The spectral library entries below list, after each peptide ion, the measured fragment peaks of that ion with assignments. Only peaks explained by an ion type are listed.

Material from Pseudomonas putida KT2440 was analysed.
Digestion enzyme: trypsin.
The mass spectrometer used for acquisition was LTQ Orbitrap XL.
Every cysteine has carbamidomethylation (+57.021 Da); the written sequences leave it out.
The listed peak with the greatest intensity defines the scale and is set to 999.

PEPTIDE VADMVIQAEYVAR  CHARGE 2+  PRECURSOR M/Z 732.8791
136.076 170 immonium Y
171.112 78 b2
175.118 229 y1
286.139 591 b3
318.112 76 int. ADM
346.144 38 int. DMV
389.184 39 a4
417.179 301 b4
516.246 94 b5
708.366 303 y6
836.419 623 y7
949.507 999 y8
1048.579 314 y9
1294.642 36 y11
Confidence: secure